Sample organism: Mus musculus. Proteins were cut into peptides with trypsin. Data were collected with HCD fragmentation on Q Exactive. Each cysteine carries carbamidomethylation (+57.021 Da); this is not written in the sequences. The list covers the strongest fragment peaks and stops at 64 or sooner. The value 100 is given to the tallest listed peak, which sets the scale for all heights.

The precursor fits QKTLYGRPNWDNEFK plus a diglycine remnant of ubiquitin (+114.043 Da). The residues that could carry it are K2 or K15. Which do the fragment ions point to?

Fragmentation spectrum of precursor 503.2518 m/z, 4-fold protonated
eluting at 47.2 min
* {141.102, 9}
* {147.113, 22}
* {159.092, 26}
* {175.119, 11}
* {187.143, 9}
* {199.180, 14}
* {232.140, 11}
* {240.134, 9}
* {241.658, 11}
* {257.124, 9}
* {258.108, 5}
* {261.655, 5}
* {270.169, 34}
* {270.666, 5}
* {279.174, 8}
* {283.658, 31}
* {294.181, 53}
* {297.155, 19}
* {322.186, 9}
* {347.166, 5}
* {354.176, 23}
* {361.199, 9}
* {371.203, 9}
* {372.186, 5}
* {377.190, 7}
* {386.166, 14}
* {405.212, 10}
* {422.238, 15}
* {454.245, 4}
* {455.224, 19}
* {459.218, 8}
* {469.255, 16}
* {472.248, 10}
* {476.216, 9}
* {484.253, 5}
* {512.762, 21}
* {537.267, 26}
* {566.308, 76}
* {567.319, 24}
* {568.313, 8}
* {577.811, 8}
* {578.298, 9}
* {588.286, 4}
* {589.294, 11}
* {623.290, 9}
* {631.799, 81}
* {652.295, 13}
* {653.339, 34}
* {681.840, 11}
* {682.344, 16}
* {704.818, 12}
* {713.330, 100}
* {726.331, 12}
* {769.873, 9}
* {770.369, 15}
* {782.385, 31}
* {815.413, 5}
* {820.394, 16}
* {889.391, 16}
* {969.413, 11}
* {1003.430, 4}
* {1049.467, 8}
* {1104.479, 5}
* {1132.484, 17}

K2 bears the modification, and the peptide is QK(+114.04)TLYGRPNWDNEFK. Localization to K2 is in line with y2 at 294.181, y10++ at 631.799 and y11++ at 713.330; localization to K15 is not.

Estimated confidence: 99%
Peaks accounted for: 147.113: y1; 294.181: y2; 537.267: y4; 652.295: y5; 1049.467: y8; 631.799: y10++; 713.330: y11++; 769.873: y12++; 820.394: y13++; 371.203: b2; 472.248: b3; 405.212: y3-H2O; 623.290: y10-NH3++; 704.818: y11-NH3++; 354.176: b2-NH3; 454.245: b3-H2O; 455.224: b3-NH3; 567.319: b4-H2O; 568.313: b4-NH3; 577.811: b9-H2O++; 578.298: b9-NH3++; 377.190: int YGR; 159.092: imm W; 770.369: y12++ M+1